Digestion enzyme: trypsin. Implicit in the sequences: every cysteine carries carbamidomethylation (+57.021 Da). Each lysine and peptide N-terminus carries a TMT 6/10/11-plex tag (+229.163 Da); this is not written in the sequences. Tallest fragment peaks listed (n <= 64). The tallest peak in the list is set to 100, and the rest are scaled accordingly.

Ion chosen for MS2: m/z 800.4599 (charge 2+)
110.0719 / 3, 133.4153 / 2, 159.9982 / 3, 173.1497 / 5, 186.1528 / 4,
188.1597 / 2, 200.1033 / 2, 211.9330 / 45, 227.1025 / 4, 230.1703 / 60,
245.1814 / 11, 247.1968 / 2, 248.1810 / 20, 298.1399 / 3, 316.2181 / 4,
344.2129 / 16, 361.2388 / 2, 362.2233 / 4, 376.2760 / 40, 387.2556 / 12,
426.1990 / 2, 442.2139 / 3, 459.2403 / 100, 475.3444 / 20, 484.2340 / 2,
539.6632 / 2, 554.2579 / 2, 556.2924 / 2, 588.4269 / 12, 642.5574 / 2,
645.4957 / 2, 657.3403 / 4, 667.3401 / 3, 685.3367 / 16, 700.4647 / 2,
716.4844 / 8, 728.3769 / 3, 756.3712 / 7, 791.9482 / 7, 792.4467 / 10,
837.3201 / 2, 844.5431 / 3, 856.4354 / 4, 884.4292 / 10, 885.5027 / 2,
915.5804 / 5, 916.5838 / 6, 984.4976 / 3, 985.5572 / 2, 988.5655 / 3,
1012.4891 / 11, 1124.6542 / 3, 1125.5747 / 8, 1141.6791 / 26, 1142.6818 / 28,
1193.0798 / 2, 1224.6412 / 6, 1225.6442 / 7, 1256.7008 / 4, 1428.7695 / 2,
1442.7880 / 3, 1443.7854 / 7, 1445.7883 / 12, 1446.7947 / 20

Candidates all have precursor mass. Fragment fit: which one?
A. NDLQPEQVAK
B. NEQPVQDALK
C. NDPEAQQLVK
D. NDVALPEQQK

The answer is C.

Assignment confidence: almost certain, 99%
Identified fragments:
459.2403  b2
230.1703  whole tag
376.2760  y1
1142.6818  y8 13C
1141.6791  y8
475.3444  y2
685.3367  b4
344.2129  b1
588.4269  y3
1012.4891  b7
792.4467  precursor-NH3^2+ 13C
884.4292  b6
1125.5747  b8
716.4844  y4
791.9482  precursor-NH3^2+
756.3712  b5
1225.6442  b9 13C
1224.6412  b9
915.5804  y6
657.3403  a4
227.1025  PE internal
316.2181  a1
1256.7008  y9
856.4354  a6
1124.6542  y8-NH3
442.2139  b2-NH3
298.1399  PEA internal
728.3769  a5
667.3401  PEAQQL internal
984.4976  a7
844.5431  y5
426.1990  PEAQ internal
200.1033  AQ internal
556.2924  b3
554.2579  PEAQQ internal